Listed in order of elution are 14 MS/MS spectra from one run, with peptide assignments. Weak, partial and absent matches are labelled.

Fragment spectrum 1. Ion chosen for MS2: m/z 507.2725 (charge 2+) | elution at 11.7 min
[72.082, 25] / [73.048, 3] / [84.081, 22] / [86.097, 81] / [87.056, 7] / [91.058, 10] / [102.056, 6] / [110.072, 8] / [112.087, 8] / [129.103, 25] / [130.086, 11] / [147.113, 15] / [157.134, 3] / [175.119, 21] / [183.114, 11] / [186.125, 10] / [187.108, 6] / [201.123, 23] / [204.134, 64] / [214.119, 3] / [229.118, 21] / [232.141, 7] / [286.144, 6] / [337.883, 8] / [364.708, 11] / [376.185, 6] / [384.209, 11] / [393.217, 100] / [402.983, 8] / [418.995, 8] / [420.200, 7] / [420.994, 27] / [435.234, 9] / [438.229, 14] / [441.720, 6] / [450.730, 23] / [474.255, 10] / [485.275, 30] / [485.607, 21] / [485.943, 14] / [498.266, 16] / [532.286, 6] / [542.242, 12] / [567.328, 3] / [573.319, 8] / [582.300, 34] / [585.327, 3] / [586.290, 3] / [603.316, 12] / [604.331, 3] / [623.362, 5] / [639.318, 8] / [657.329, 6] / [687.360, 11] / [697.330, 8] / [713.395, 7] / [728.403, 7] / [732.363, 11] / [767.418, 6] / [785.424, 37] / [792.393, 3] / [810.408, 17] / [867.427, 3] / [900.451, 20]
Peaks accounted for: none
Ranking: unidentified

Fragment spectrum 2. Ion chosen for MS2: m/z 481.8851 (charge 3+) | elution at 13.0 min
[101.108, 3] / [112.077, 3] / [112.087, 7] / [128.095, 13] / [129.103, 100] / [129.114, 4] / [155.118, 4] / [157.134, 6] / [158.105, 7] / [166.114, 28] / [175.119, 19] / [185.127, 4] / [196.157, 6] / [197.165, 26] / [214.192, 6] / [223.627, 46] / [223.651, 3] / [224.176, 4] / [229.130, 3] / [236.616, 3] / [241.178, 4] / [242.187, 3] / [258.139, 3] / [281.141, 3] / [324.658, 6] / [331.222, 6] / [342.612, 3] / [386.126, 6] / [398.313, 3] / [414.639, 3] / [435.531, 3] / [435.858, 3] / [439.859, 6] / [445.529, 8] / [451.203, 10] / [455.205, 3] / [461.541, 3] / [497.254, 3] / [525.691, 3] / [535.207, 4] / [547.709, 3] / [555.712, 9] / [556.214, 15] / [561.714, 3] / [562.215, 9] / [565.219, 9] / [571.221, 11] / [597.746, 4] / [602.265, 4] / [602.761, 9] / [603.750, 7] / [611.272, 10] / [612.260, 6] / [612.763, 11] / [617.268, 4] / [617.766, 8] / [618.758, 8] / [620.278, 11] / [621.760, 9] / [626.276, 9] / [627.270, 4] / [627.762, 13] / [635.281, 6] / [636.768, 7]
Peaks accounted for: none
Ranking: none found

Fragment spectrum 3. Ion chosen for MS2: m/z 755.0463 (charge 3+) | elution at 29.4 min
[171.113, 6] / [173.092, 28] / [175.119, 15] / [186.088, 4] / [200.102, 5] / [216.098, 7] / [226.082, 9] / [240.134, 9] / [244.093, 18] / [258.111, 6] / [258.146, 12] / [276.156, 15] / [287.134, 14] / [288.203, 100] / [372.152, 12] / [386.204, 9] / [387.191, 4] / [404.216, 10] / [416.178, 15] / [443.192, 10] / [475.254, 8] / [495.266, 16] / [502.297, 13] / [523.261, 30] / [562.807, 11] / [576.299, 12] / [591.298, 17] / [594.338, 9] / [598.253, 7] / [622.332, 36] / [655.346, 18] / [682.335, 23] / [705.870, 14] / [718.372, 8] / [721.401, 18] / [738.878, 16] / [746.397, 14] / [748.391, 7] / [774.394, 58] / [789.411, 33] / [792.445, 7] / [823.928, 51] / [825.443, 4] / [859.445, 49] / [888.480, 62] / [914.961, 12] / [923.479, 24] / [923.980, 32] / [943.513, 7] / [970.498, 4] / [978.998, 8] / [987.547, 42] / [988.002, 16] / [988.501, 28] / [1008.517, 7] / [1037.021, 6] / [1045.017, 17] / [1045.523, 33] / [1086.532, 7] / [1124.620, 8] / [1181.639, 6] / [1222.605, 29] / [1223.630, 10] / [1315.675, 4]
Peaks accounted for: none
Ranking: no reliable match
A peptide near this m/z would explain some peaks: TANEQAVALGRYPDAQTAQEK (3+, m/z 754.38): b2 173.09, y2 276.16, b3 287.13, y3 404.22, b4 416.18, y4 475.25, y5 576.30

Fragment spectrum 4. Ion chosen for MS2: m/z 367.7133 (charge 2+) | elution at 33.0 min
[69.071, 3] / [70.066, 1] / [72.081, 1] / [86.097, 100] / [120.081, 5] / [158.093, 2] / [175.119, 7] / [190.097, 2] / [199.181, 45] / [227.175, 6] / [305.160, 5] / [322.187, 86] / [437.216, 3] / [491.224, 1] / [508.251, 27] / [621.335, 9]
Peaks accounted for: none
Ranking: no peptide assigned

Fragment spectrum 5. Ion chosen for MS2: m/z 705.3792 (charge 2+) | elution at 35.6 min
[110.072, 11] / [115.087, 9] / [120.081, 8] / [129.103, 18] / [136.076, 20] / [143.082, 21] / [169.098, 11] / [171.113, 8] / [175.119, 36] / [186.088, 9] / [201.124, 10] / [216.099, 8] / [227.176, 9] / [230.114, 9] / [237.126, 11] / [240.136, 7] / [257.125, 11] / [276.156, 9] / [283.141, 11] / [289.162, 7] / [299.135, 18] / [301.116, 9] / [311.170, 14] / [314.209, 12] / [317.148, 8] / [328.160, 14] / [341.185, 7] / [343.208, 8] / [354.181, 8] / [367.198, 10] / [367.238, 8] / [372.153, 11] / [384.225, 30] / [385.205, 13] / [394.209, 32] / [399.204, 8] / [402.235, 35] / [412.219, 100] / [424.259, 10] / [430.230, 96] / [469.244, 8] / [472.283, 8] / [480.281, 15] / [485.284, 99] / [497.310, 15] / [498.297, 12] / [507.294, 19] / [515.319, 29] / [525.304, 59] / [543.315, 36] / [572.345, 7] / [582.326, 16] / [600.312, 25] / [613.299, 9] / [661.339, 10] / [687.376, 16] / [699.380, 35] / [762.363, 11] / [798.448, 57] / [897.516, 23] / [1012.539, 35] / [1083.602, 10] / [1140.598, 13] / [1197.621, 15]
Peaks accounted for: none
Ranking: unknown
A peptide near this m/z would explain some peaks: AAAGGADVVVDPVGGR (2+, m/z 705.87): b2 143.08, y1 175.12, y3 289.16, b5 328.16, y5 485.28, y6 600.31, y7 699.38, y8 798.45, y9 897.52, y10 1012.54, y12 1140.60, y13 1197.62

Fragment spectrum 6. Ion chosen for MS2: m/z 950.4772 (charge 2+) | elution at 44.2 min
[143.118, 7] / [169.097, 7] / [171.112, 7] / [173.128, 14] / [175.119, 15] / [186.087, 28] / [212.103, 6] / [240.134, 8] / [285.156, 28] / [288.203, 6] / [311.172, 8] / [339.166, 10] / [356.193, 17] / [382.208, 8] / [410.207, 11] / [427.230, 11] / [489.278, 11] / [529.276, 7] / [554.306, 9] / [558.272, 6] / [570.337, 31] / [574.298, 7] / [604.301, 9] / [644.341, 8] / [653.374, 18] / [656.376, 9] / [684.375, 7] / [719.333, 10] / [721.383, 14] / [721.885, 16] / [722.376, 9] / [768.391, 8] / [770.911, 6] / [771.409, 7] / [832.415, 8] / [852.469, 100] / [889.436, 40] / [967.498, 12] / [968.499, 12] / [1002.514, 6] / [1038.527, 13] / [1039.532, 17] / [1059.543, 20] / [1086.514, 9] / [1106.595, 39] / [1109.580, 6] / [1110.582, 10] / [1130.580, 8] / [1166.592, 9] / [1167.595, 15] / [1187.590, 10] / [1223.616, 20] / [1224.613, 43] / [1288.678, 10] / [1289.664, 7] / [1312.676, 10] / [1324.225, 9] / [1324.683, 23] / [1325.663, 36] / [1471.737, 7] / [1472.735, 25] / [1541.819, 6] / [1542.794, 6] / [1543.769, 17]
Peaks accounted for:
* 175.12 = y1 +R
* 1059.54 = y9
* 1130.58 = y10 +A
* 1187.59 = y11 +G
* 1472.74 = y14 +PST
Ranking:
- RSSPPSTGALYPDLPGER (tentative, 60%)
- anything else (tentative, 40%)

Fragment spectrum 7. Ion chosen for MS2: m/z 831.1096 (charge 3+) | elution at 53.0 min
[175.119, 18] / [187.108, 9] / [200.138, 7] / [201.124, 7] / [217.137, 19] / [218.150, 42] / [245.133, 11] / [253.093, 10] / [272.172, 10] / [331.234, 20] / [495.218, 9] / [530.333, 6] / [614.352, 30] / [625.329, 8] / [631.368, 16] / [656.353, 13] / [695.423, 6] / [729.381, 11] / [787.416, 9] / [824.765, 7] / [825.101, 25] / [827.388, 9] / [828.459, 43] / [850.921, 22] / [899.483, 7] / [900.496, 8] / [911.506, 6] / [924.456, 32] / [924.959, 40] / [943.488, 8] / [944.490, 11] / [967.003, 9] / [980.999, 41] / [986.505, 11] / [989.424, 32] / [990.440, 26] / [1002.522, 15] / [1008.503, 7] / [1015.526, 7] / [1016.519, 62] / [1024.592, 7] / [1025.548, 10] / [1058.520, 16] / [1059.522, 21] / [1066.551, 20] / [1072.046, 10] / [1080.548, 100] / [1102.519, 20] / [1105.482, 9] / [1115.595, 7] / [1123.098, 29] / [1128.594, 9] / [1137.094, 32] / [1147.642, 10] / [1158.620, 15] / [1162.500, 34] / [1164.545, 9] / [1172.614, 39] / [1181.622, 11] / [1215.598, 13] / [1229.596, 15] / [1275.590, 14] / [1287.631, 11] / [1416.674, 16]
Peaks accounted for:
* 175.12 = y1 +R
* 695.42 = y6
* 911.51 = y8 +ES
* 1024.59 = y9 +L
* 1158.62 = y21-NH3 2+
* 825.10 = precursor-H2O 3+
Ranking:
- ASDVAGRPLWAM[+15.9949]PVLESPPVINR (speculative, 30%)
- anything else (fair, 70%)

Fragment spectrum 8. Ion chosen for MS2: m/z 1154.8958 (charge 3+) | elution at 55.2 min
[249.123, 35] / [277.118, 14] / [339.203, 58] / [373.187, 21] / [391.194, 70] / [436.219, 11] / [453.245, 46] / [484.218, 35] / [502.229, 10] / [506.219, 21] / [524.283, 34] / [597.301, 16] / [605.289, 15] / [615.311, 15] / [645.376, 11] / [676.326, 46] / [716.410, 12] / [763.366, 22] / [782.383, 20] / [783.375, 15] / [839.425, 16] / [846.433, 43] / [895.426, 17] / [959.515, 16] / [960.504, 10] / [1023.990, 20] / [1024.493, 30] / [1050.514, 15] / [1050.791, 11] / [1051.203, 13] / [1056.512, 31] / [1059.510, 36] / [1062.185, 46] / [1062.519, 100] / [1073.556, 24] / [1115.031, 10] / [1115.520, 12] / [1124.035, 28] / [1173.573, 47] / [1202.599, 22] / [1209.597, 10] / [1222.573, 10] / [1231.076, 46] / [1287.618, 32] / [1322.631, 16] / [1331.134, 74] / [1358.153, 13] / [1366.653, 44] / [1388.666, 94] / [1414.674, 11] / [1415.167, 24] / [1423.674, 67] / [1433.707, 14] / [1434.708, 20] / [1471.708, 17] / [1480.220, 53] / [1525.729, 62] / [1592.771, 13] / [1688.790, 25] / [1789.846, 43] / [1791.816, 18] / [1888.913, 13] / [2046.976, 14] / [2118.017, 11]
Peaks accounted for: none
Ranking: unassigned
A peptide near this m/z would explain some peaks: EFPQLNASLDVEAGTVTYHGEENLGIAVDSER (3+, m/z 1154.22): b2 277.12, y3 391.19, b4 502.23, y4 506.22, y5 605.29, b5 615.31, y6 676.33, y8 846.43, y9 959.52, y10 1073.56, y11 1202.60, y13 1388.67, b14 1471.71, y14 1525.73, y15 1688.79, y16 1789.85, y17 1888.91, y19 2046.98, y20 2118.02

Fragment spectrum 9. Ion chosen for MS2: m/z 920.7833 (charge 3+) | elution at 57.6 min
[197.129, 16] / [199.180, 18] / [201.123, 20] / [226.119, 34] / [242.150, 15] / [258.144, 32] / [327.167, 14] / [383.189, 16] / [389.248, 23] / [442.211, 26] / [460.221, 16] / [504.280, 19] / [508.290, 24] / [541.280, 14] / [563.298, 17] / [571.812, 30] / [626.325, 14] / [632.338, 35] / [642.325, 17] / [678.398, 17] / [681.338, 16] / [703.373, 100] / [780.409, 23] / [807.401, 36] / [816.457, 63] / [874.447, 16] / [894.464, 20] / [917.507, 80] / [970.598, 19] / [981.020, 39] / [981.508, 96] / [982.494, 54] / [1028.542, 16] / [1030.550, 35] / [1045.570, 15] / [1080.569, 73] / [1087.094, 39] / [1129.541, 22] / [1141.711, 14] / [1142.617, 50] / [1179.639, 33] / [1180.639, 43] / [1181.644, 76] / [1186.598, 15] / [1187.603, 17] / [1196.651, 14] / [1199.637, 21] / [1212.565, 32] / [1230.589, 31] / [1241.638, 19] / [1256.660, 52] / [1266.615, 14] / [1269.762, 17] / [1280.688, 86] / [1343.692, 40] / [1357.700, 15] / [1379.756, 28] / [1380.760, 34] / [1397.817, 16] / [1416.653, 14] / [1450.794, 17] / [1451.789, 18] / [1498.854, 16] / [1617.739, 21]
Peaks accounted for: none
Ranking: no reliable match
A peptide near this m/z would explain some peaks: MEIGLHVSDFTWSGGPQTLAQDLTR (3+, m/z 920.45): y3 389.25, y4 504.28, y5 632.34, b6 681.34, y6 703.37, b7 780.41, y7 816.46, y8 917.51, y9 1045.57, b10 1129.54, y10 1142.62, y11 1199.64, b11 1230.59, y12 1256.66, y13 1343.69, b12 1416.65, b15 1617.74

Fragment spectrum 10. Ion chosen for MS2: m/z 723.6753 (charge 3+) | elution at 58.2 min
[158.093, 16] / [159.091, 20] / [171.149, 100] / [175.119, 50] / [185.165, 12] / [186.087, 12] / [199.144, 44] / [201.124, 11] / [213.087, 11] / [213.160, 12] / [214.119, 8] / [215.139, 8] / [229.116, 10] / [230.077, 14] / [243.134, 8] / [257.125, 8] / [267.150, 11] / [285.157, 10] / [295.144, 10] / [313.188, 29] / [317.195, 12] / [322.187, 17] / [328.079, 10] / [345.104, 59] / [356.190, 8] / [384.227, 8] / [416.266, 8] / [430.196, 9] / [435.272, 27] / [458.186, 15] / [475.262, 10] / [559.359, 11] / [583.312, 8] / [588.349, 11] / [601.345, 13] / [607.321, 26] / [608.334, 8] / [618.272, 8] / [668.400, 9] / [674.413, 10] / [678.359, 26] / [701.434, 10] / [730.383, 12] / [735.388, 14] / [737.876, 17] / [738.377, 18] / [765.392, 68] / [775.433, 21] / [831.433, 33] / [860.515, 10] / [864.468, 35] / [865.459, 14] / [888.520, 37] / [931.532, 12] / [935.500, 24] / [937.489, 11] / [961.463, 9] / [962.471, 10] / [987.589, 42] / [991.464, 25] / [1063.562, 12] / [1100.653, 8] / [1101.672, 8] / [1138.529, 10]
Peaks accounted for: none
Ranking: not identified

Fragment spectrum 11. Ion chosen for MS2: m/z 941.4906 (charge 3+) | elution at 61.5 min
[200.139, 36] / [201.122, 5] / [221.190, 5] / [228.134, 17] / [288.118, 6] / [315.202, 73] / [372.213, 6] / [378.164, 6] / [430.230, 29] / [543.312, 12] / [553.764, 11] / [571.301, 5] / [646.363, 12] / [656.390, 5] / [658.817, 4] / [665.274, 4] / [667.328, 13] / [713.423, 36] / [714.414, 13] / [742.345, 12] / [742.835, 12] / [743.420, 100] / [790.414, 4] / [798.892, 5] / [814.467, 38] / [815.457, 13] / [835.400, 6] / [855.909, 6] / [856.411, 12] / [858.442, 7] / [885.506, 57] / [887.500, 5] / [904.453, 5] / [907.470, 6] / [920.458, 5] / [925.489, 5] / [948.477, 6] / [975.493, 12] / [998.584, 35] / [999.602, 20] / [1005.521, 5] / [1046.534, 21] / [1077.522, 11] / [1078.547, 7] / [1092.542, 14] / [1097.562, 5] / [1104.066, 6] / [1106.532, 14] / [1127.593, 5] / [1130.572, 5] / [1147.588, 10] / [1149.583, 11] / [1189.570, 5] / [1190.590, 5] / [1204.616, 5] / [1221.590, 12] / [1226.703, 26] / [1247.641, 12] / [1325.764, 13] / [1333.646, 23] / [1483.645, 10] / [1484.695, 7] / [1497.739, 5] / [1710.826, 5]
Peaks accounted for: none
Ranking: none found

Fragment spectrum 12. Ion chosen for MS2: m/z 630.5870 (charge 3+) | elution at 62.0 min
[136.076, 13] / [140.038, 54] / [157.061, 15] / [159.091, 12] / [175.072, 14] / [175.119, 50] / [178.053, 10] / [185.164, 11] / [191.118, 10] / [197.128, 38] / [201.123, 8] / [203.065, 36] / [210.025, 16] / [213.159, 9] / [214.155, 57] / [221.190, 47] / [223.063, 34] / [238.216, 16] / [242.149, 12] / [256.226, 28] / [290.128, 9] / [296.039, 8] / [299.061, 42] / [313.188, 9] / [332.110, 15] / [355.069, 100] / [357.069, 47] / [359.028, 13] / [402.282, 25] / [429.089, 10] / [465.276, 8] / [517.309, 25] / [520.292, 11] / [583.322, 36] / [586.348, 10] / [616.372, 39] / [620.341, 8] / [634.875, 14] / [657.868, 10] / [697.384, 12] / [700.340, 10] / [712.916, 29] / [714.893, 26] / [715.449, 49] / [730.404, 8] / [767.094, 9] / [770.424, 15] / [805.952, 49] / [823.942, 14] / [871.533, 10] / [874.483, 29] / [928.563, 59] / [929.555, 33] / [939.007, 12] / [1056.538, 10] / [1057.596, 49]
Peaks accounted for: none
Ranking: none found
A peptide near this m/z would explain some peaks: QIAFNSGLEGGVVVDKVR (3+, m/z 630.01): y1 175.12, b2 242.15, b3 313.19, y3 402.28, y4 517.31, y6 715.45, y8 871.53, y9 928.56, y10 1057.60

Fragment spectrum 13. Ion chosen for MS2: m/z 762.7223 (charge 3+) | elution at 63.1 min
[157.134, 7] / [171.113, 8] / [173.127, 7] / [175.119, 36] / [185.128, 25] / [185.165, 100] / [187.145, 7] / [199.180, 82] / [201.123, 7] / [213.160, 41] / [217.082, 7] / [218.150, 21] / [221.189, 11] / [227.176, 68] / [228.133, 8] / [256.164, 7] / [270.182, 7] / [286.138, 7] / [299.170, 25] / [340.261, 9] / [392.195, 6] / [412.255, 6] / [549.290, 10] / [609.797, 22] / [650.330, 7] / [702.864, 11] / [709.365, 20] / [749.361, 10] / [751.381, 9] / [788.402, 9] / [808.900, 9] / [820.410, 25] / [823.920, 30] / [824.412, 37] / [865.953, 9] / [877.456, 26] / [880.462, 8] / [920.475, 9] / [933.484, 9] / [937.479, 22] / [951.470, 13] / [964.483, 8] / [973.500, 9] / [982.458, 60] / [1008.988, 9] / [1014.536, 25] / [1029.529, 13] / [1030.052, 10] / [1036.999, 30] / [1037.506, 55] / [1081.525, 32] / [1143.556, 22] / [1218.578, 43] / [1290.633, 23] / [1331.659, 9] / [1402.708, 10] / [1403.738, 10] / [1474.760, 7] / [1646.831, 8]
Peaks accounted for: none
Ranking: unassigned
A peptide near this m/z would explain some peaks: LLLANLATALFEHGGITTTEAK (3+, m/z 762.09): y2 218.15, b2 227.18, b3 340.26, y5 549.29, y12 1290.63, y14 1474.76, y16 1646.83

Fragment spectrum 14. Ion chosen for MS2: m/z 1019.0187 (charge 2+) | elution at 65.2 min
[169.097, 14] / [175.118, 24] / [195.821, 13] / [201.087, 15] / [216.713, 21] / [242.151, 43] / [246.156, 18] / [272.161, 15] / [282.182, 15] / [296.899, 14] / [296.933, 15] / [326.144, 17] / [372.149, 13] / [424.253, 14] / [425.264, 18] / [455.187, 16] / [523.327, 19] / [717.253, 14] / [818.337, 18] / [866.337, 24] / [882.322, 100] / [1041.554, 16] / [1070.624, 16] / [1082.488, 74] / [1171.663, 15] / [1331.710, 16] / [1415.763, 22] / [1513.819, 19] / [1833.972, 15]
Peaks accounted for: none
Ranking: not identified

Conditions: The biological source of the sample is Frankia alni ACN14a. Proteomic profiling of the nitrogen-fixing actinobacterium Frankia alni ACN14a to define proteins involved in its molecular dialogue with its actinorhizal plant host. The sample: strain: ACN14a. Peptides were produced with trypsin as the protease. Source instrument: Q Exactive.